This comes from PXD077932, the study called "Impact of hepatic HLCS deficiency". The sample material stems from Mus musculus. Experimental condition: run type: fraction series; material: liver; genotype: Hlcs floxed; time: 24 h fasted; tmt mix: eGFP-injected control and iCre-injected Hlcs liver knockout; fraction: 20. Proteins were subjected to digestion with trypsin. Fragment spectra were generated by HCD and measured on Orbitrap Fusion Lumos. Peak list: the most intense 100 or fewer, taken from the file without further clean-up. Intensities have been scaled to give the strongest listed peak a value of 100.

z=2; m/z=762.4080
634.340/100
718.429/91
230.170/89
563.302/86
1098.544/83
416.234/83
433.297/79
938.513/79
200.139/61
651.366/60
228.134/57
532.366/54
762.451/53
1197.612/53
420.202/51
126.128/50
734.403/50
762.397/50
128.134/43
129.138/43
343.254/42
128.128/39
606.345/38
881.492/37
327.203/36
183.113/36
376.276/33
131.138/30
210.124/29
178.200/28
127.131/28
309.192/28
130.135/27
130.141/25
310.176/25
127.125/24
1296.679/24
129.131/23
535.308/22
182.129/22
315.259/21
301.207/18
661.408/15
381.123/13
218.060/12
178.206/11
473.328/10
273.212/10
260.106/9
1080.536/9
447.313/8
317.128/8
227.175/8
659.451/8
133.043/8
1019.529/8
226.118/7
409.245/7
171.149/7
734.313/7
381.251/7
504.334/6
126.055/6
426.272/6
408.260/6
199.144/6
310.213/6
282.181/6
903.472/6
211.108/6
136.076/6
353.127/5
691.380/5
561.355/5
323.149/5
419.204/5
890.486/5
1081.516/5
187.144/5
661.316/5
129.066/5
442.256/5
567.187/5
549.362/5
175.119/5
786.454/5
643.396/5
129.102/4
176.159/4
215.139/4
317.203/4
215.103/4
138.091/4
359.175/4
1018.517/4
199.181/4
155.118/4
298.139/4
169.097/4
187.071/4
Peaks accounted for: y1+ = 376.276, y2+ = 433.297, y3+ = 532.366, y4+ = 661.408, y5+ = 718.429, y6+ = 881.492, y7+ = 938.513, y8+ = 1098.544, y9+ = 1197.612, y10+ = 1296.679, b2+ = 228.134, b3+ = 327.203, b4+ = 426.272, y4-H2O+ = 643.396, y8-H2O+ = 1080.536, y8-NH3+ = 1081.516, b2-H2O+ = 210.124, b2-NH3+ = 211.108, b3-H2O+ = 309.192, b3-NH3+ = 310.176, b4-H2O+ = 408.260, b4-NH3+ = 409.245, a2+ = 200.139, internal-VV-CO = 171.149, internal-GE = 187.071, internal-VV = 199.144, internal-C[Carbamidomethyl]G = 218.060, internal-VC[Carbamidomethyl] = 260.106, internal-VC[Carbamidomethyl]G = 317.128, internal-VVC[Carbamidomethyl] = 359.175, internal-C[Carbamidomethyl]GY = 381.123, Imm-C(cam) = 133.043, Imm-Y = 136.076, whole tag = 230.170, reporter ion = 126.128, reporter ion = 127.125, reporter ion = 127.131, reporter ion = 128.128, reporter ion = 128.134, reporter ion = 129.131, reporter ion = 129.138, reporter ion = 130.135, reporter ion = 130.141, reporter ion = 131.138
Proposed sequence: QVVVC[Carbamidomethyl]GYGEVGK[TMT6plex]
P(correct): 99%
Elemental formula: C64[13C]4H111N16[15N]O20S | Calculated monoisotopic mass: 1522.8017 Da | Error: -0.1 ppm | Intensity explained: 57% | Bonds covered: 10 of 11 | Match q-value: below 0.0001 | Precursor neutral mass: 1522.801 Da